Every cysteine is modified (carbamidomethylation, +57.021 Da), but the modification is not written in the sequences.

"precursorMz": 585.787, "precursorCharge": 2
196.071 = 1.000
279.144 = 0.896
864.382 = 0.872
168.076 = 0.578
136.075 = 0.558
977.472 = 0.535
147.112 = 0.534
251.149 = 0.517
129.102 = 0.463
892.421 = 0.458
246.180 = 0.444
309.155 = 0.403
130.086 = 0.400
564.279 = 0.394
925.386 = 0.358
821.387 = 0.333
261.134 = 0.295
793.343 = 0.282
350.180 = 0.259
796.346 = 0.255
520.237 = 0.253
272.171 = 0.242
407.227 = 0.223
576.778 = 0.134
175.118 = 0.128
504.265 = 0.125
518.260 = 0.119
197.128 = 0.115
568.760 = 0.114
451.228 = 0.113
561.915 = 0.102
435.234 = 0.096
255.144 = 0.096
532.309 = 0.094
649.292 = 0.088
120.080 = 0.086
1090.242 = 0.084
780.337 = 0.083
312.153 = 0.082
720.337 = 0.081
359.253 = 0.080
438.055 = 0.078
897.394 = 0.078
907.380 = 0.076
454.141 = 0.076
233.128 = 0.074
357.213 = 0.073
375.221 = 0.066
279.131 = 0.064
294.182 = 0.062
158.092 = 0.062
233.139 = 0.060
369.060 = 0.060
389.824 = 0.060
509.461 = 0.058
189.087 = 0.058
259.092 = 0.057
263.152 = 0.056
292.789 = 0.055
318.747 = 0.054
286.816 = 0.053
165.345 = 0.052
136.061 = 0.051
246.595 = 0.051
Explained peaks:
147.112: y1 +K
246.180: y2 +V
375.221: y3 +E
504.265: y4 +E
720.337: y6 +TD
821.387: y7 +T
892.421: y8 +A
279.144: b2 +[+27.9949]-LH
350.180: b3 +A
451.228: b4 +T
796.346: b7 +TDE
925.386: b8 +E
129.102: y1-18
130.086: y1-17
357.213: y3-18
261.134: b2-18
649.292: b6-18
907.380: b8-18
251.149: a2
897.394: a8
576.778: prec-18^2+
Likeliest peptide: [+27.9949]-LHATTDEEVK
ID confidence: 85%
Competing matches: something unlisted [15%]
Modified residues: formylation on the N-terminus
Chemical formula: C49H79N13O20
Share of listed intensity explained: 44%
From protein: mRNA export factor GLE2 (GLE2, P40066)
Organism: Saccharomyces cerevisiae
Observed mass: 1169.559 Da
Residues the ladder does not order: L1-H2, T5-D6

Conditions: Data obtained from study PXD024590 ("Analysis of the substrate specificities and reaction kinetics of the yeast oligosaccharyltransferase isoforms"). The sample was taken from Saccharomyces cerevisiae. The study compares the two isoforms of the yeast oligosaccharyltransferase complex, containing either Ost3p or Ost6p, purified from engineered strains that express only one isoform. Mass spectrometry of the purified complexes measured glycosylation site occupancy (after EndoH treatment) and site-specific glycan profiles on the complex glycoproteins Stt3p, Wbp1p and Ost1p. Kinetic assays with synthetic peptides and lipid-linked oligosaccharides were done separately by UPLC. The sample: strain: BY4742 derivative; material: purified oligosaccharyltransferase complex; genotype: OST3 complex only (ost6 deletion, OST3 overexpression, OST4-1D4 tag); extract: tryptic peptides, EndoH deglycosylated. Proteins were cut into peptides with trypsin. Instrument: Q Exactive (fragmentation by HCD).